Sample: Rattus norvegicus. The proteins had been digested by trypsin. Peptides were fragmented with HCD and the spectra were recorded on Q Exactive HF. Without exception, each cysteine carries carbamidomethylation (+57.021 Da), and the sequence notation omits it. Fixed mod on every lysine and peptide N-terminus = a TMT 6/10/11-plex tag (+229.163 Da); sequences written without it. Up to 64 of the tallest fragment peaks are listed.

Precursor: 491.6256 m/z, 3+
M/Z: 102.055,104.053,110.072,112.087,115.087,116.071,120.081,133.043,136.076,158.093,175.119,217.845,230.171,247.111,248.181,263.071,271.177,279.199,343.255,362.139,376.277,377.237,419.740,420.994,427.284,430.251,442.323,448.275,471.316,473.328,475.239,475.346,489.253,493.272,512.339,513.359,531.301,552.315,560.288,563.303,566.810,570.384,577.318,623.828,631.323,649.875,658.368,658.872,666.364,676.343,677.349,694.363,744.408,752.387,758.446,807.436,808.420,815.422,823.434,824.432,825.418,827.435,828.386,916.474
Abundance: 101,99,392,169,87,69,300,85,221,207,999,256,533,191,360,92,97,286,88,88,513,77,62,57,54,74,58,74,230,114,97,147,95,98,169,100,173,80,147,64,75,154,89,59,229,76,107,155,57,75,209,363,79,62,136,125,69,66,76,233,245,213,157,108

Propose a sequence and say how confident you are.
LQVACDLLRR
Conf.: 98%
Lower-ranked matches: n/a

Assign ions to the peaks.
175.119	y1 +R
279.199	y4²⁺ +LLR
343.255	b1 +L
471.316	b2 +Q
570.384	b3 +V
916.474	b6 +ACD
649.875	b9²⁺ +LLR
158.093	y1-NH3
427.284	y3-NH3
815.422	y6-NH3
493.272	y8-NH3²⁺
112.087	immonium R-NH3
133.043	immonium C(cam)
230.171	cleaved tag

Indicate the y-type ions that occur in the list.
y1 and y4.

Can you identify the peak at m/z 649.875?
Assignment for m/z 649.875: b9²⁺, i.e. the first 9 residues (LQVACDLLR), charge 2+.